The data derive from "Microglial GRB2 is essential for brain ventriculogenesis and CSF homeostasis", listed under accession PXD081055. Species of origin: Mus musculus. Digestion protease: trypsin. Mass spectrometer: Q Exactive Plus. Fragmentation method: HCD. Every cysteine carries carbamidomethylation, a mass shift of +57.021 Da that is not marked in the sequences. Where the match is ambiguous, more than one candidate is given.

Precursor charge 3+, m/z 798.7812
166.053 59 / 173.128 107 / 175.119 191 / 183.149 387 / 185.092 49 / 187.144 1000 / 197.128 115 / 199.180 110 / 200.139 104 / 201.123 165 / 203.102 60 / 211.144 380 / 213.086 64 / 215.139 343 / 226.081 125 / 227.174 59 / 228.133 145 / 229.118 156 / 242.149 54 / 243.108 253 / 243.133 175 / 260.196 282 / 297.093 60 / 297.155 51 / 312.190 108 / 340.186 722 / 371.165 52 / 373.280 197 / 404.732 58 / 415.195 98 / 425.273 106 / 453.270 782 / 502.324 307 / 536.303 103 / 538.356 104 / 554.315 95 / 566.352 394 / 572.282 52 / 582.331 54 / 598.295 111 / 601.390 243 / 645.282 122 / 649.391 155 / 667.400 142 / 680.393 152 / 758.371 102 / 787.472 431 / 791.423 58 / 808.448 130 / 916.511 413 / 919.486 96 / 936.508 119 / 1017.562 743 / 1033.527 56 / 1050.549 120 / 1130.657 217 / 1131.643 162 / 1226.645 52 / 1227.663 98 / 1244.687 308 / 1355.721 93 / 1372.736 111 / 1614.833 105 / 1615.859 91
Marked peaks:
m/z 260.20: y2 +LK
m/z 373.28: y3 +I
m/z 187.14: y3++
m/z 502.32: y4 +E
m/z 601.39: y5 +V
m/z 787.47: y6 +W
m/z 916.51: y7 +E
m/z 1017.56: y8 +T
m/z 1130.66: y9 +L
m/z 1244.69: y10 +N
m/z 1372.74: y11 +Q
m/z 1614.83: y13 +NQ
m/z 215.14: b2 +TL
m/z 312.19: b3 +P
m/z 425.27: b4 +L
m/z 554.32: b5 +E
m/z 667.40: b6 +L
m/z 1227.66: y10-NH3
m/z 1355.72: y11-NH3
m/z 197.13: b2-H2O
m/z 536.30: b5-H2O
m/z 649.39: b6-H2O
m/z 183.15: internal LP-CO
m/z 199.18: internal LI-CO
m/z 200.14: internal IN-CO
m/z 201.12: internal VE-CO
m/z 211.14: internal LP
m/z 227.17: internal LI
m/z 228.13: internal IN
m/z 229.12: internal VE
m/z 243.11: internal NQ
m/z 243.13: internal LE
m/z 340.19: internal PLE
m/z 371.17: internal NQQ
m/z 415.20: internal EWV
m/z 453.27: internal LPLE
m/z 566.35: internal PLELI
m/z 680.39: internal PLELIN
Proposed peptide: TLPLELINQQNLTEWVEILK
Est. probability: 99%
PTMs: none
Elemental formula: C110H180N26O33
Theoretical neutral mass: 2393.3206 Da
Precursor mass error: +0.5 ppm
Share of listed intensity explained: 81%
Backbone bonds with an ion: 16 of 19
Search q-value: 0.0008
Protein match: Importin-7 (Ipo7, Q9EPL8)
Order not shown by the fragments: T1-L2, N8-Q9, L19-K20